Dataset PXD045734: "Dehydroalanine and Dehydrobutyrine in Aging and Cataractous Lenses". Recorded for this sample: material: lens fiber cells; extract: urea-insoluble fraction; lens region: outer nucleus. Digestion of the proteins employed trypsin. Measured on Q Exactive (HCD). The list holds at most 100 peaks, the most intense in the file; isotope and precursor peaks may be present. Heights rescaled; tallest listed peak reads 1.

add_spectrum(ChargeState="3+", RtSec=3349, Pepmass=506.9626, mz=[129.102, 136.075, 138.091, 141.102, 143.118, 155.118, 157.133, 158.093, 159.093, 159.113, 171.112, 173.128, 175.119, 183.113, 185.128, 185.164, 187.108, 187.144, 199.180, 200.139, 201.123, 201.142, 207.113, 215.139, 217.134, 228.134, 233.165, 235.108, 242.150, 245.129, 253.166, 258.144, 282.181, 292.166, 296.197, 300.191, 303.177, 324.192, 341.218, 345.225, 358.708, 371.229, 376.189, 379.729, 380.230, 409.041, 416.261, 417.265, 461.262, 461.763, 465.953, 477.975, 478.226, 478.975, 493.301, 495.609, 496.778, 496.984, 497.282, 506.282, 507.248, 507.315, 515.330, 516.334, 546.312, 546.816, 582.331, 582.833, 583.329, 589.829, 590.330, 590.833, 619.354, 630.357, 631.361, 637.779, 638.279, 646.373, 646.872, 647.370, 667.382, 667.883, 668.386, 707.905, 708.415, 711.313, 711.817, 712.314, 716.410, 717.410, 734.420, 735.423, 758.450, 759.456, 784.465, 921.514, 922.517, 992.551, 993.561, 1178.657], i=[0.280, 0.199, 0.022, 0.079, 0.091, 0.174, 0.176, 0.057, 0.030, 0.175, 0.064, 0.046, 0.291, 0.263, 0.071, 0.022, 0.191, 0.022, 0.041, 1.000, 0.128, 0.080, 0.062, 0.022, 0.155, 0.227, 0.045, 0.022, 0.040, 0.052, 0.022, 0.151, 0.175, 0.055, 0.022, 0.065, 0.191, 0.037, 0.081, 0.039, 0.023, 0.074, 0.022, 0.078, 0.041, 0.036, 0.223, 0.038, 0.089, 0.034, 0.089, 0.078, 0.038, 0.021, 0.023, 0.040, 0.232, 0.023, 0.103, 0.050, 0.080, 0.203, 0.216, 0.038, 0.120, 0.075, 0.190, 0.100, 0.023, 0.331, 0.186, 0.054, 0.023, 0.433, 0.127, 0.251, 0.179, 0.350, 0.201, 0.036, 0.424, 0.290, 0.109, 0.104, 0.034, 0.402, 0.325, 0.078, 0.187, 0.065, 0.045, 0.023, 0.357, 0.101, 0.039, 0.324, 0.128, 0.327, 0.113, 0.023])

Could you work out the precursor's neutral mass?
Neutral mass: 1517.866 Da; formula: (m/z − 1.00728) × 3.

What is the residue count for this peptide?
14 residues in total.

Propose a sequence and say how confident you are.
NLLSVAYKN(+0.98)VIGAR
Probability: 99%
Lower-ranked matches: none

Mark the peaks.
136.075	Imm-Y
143.118	internal VA-CO
158.093	y1-NH3
159.113	internal SV-CO
171.112	internal VA
173.128	internal LS-CO
175.119	y1
183.113	internal LS-H2O
187.108	internal SV
200.139	a2
201.123	internal LS
201.142	a2 M+1
207.113	internal AY-CO
228.134	b2
235.108	internal AY
242.150	internal IGA
258.144	internal SVA
282.181	internal LSV-H2O
292.166	internal YK
300.191	internal LSV
303.177	y3
324.192	b3-NH3
341.218	b3
371.229	internal LSVA
379.729	y7^2+
380.230	y7^2+ M+1
416.261	y4
417.265	y4 M+1
461.262	y8^2+
461.763	y8^2+ M+1
478.226	internal AYKN(+0.98)
496.778	y9^2+
497.282	y9^2+ M+1
515.330	y5
516.334	y5 M+1
546.312	y10^2+
546.816	y10^2+ M+1
589.829	y11^2+
590.330	y11^2+ M+1
590.833	y11^2+ M+2
630.357	y6
631.361	y6 M+1
646.373	y12^2+
646.872	y12^2+ M+1
647.370	y12^2+ M+2
758.450	y7
759.456	y7 M+1
921.514	y8
922.517	y8 M+1
992.551	y9
993.561	y9 M+1
1178.657	y11

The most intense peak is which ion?
mz=200.139; ion=a2; description=the first 2 residues (NL), charge 1+, minus CO

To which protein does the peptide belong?
14-3-3 protein epsilon (YWHAE, P62258), residues 43 to 56.